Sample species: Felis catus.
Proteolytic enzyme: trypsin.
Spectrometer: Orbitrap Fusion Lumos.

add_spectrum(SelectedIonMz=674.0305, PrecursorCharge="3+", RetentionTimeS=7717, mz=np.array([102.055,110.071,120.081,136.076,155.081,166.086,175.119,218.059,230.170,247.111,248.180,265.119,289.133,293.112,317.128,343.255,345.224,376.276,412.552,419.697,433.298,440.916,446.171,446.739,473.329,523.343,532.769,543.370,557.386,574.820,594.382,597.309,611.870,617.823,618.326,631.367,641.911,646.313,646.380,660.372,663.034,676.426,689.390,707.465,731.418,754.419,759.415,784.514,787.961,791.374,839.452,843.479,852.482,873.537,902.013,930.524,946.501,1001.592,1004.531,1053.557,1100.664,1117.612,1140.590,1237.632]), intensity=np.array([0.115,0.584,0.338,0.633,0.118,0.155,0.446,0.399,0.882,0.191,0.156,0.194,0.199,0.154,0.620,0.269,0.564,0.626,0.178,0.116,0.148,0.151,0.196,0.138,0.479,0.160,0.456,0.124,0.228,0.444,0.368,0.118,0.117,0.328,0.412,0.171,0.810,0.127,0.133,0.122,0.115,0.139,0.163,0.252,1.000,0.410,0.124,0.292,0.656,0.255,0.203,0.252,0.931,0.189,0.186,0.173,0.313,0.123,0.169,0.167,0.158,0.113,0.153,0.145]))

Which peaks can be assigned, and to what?
175.119  y1 +R
345.224  y3 +LG
791.374  y7
574.820  y8^2+ +K[TMT6plex]
631.367  y9^2+ +L
731.418  y11^2+ +IS
787.961  y12^2+ +I
852.482  y13^2+ +E
902.013  y14^2+ +V
930.524  y15^2+ +G
218.059  b2 +C[Carbamidomethyl]G
317.128  b3 +V
446.171  b4 +E
843.479  y13-H2O^2+
289.133  a3
689.390  K[TMT6plex]AME internal
102.055  imm E
230.170  cleaved tag

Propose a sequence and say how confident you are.
C[Carbamidomethyl]GVEIISLK[TMT6plex]AMEDLGR
Assignment confidence: high, 99%

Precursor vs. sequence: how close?
Taking 674.0305 as the calculated m/z, the error equals 0.0 ppm.

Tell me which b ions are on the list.
b2, b3 and b4.

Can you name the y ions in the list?
y1, y3, y7, y8, y9, y11, y12, y13, y14 and y15.